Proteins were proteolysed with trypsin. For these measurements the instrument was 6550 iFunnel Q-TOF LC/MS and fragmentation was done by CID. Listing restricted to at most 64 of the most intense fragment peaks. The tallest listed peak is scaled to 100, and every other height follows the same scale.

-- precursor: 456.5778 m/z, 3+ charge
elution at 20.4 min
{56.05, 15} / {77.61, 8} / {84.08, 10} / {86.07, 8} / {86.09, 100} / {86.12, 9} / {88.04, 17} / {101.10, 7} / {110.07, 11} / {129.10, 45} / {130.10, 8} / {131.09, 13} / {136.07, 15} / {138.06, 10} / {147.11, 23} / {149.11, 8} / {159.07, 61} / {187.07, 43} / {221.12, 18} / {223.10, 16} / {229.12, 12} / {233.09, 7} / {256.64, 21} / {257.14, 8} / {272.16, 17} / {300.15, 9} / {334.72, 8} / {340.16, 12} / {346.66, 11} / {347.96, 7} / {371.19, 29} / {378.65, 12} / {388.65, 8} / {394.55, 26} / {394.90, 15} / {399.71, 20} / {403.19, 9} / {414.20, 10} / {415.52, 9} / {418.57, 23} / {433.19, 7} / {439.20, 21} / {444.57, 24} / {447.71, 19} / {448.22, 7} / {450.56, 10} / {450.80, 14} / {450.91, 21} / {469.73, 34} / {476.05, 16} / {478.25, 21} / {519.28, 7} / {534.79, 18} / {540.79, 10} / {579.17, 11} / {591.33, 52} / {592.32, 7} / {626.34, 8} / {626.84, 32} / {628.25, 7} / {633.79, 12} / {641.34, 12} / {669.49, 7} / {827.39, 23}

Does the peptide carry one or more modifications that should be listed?
No, nothing to report.

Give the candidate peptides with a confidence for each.
DALIKGEEHVEK
Est. probability: 0.99

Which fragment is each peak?
84.08 immonium K-NH3 | 86.09 immonium L/I | 88.04 a1 | 110.07 immonium H | 129.10 y1-H2O | 147.11 y1 | 159.07 a2 | 229.12 internal VE | 256.64 y4++ | 272.16 a3 | 300.15 b3 | 394.55 y10+++ | 414.20 y7++ | 450.91 precursor-NH3+++ | 469.73 y8-NH3++ | 478.25 y8++ | 534.79 y9++ | 591.33 y10++ | 626.84 y11++ | 827.39 y7